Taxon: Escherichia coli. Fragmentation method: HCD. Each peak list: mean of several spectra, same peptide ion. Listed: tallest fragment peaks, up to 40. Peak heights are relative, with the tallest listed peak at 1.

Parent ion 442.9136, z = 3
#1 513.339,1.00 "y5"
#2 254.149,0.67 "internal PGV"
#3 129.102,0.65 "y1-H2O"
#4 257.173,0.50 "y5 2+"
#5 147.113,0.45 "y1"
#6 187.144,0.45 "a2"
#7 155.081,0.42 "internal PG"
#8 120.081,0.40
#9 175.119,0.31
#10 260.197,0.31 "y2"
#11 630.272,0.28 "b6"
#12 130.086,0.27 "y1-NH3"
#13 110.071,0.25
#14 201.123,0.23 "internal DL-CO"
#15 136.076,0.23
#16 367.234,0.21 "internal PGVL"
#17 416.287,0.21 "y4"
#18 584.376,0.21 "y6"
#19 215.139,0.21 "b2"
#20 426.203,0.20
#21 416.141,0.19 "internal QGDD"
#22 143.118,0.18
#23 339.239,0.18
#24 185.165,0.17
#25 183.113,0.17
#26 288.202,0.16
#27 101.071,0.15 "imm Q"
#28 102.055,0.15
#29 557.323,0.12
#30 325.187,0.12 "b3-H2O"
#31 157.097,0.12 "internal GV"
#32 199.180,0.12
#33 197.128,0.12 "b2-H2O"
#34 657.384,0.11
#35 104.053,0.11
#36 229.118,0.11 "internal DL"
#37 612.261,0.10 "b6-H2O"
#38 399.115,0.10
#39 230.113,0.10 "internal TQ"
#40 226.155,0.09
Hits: {"ITQGDDLAPGVLK": 0.99}
Molecular formula: C58H99N15O20
Bonds covered: 7 of 12
Source protein: DNA-directed RNA polymerase subunit beta (rpoB, P0A8V2)
Protein positions: 1036-1048
Species: Escherichia coli